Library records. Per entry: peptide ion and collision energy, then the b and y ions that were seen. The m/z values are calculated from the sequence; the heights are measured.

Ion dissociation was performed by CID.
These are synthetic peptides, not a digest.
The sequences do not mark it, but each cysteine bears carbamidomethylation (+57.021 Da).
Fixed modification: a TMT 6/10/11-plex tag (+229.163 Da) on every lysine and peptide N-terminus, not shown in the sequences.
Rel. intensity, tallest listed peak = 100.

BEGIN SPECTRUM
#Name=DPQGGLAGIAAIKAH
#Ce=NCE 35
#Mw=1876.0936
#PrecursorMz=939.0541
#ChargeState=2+
#mass/charge	Intensity %	ion
345.197	25	b_1
570.308	5	b_3
584.372	11	y_3
627.330	4	b_4
654.404	2	y_12²⁺
684.351	10	b_5
697.456	9	y_4
766.959	37	y_14²⁺
768.493	13	y_5
797.435	16	b_6
826.001	83	b_13²⁺
839.530	19	y_6
861.519	100	b_14²⁺
868.473	14	b_7
952.614	5	y_7
1009.636	19	y_8
1038.578	17	b_9
1080.673	16	y_9
1109.615	10	b_10
1180.652	10	b_11
1193.757	3	y_10
1250.778	5	y_11
1293.736	10	b_12
1307.800	9	y_12
1532.911	36	y_14
1722.031	6	b_14
END SPECTRUM

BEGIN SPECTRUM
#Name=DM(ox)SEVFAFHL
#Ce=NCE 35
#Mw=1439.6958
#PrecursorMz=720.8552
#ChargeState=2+
#mass/charge	Intensity %	ion
269.161	14	y_2
317.671	2	y_5²⁺
345.197	2	b_1
416.229	9	y_3
487.266	4	y_4
492.233	1	b_2
634.335	6	y_5
655.308	100	b_9²⁺
708.307	5	b_4
733.403	2	y_6
807.376	21	b_5
954.444	17	b_6
1025.481	36	b_7
1096.513	2	y_9
1172.550	82	b_8
END SPECTRUM

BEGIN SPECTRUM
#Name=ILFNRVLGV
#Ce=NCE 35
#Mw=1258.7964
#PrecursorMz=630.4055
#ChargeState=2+
#mass/charge	Intensity %	ion
288.192	4	y_3
343.254	43	b_1
437.279	68	b_5²⁺
456.338	39	b_2
486.813	29	b_6²⁺
543.361	68	y_5
571.866	75	b_8²⁺
603.407	18	b_3
657.404	11	y_6
717.450	11	b_4
804.473	39	y_7
917.557	100	y_8
1085.703	7	b_7
END SPECTRUM

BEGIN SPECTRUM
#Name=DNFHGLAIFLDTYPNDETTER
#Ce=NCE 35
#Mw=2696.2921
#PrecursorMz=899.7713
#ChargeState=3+
#mass/charge	Intensity %	ion
345.197	1	b_1
372.187	2	b_4²⁺
400.698	10	b_5²⁺
457.240	1	b_6²⁺
459.240	1	b_2
506.257	3	y_4
562.746	2	y_9²⁺
606.308	4	b_3
613.270	1	y_10²⁺
670.784	1	y_11²⁺
679.377	1	b_10²⁺
727.326	2	y_12²⁺
743.367	6	b_4
750.326	3	y_6
787.414	3	b_12²⁺
800.860	5	y_13²⁺
857.402	4	y_14²⁺
864.369	10	y_7
868.946	34	b_13²⁺
913.473	3	b_6
917.472	3	b_14²⁺
949.463	2	y_16²⁺
961.422	100	y_8
977.973	2	y_17²⁺
984.510	4	b_7
1032.007	3	b_16²⁺
1046.503	2	y_18²⁺
1096.529	4	b_17²⁺
1097.594	9	b_8
1120.037	1	y_19²⁺
1124.485	23	y_9
1147.052	2	b_18²⁺
1177.058	1	y_20²⁺
1225.533	15	y_10
1244.662	2	b_9
1262.098	2	b_20²⁺
1340.560	19	y_11
1357.747	1	b_10
1453.644	8	y_12
1600.713	7	y_13
1713.797	2	y_14
END SPECTRUM

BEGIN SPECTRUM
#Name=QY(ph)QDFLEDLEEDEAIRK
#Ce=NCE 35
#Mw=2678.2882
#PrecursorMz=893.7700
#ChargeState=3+
#mass/charge	Intensity %	ion
358.229	9	b_1
358.753	13	y_4²⁺
376.276	54	y_1
423.274	40	y_5²⁺
480.787	13	y_6²⁺
532.377	3	y_2
545.309	24	y_7²⁺
601.258	11	b_2
609.830	5	y_8²⁺
645.461	7	y_3
666.372	84	y_9²⁺
716.498	8	y_4
723.885	19	y_10²⁺
729.317	14	b_3
788.407	16	y_11²⁺
844.344	100	b_4
845.541	98	y_5
918.483	54	y_13²⁺
960.568	10	y_6
975.997	10	y_14²⁺
991.412	14	b_5
1040.026	3	y_15²⁺
1089.610	8	y_7
1104.496	13	b_6
1152.517	19	b_16²⁺
1161.541	23	y_16²⁺
1218.653	5	y_8
1233.539	13	b_7
1331.737	11	y_9
1348.566	24	b_8
1446.764	2	y_10
1461.650	3	b_9
1590.693	3	b_10
1719.735	2	b_11
1834.762	6	b_12
1835.959	6	y_13
END SPECTRUM